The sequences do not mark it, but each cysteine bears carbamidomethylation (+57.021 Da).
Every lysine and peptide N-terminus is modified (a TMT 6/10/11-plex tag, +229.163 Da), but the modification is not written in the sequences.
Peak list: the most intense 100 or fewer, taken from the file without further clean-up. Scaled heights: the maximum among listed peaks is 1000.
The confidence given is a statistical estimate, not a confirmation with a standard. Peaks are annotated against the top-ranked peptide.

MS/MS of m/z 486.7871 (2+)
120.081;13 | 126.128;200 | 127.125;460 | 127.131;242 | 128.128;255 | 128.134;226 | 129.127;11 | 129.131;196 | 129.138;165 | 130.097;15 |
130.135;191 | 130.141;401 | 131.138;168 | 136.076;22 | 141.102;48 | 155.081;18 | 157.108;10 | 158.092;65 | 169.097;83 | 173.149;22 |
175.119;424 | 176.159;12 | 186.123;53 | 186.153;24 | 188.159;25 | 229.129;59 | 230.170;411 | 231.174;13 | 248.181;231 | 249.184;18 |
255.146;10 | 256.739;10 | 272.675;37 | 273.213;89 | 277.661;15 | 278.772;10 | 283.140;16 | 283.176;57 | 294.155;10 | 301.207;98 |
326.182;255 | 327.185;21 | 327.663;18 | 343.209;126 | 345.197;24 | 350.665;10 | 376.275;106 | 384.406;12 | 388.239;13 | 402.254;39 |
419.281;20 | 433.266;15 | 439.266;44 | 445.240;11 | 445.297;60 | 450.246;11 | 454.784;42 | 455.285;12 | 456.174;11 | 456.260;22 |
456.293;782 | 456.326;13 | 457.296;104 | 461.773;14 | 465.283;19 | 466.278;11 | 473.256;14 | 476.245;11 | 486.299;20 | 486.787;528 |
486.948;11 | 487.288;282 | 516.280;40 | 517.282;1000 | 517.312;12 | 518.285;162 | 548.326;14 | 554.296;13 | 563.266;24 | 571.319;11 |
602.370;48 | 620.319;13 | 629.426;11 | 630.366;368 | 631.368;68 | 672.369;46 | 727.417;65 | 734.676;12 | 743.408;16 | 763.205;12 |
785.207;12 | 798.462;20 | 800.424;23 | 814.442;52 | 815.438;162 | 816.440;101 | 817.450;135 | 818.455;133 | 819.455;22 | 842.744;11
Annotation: 126.128: reporter | 127.125: reporter | 127.131: reporter | 128.128: reporter | 128.134: reporter | 129.127: reporter | 129.131: reporter | 129.138: reporter | 130.135: reporter | 130.141: reporter | 131.138: reporter | 141.102: int(PA-CO) | 157.108: y1-H2O | 158.092: y1-NH3 | 169.097: int(PA) | 175.119: y1 | 229.129: y2-NH3 | 230.170: whole tag | 231.174: whole tag iso1 | 273.213: a1 | 301.207: b1 | 326.182: y3-NH3 | 327.185: y3-NH3 iso1 | 343.209: y3 | 402.254: b2 | 439.266: y4-NH3 | 456.293: y4 | 457.296: y4 iso1 | 486.787: parent++ | 487.288: parent++ iso1 | 517.282: b3 | 518.285: b3 iso1 | 554.296: y5-NH3 | 571.319: y5 | 602.370: a4 | 630.366: b4 | 631.368: b4 iso1 | 672.369: y6 | 727.417: b5 | 798.462: b6
Likeliest peptide: ATDLPAR (very high, 99%)
PTMs: only the fixed ones; Bonds covered: 6 of 6; Protein match: Regulating synaptic membrane exocytosis protein 1 (RIMS1, Q86UR5); Location: 766-772; Neutral mass: 971.560 Da; Peptide ends: one end was not made by the enzyme

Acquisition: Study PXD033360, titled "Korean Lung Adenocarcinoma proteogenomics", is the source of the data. Species: Homo sapiens. Conditions of this sample: material: lung tissue; clinical group: never-smoker lung adenocarcinoma without EGFR or ALK alteration; extract: tryptic peptides, high-pH reversed-phase fraction, global proteome; fraction: 23. Proteins were cut into peptides with trypsin. Precursors were fragmented using HCD; instrument: Q Exactive.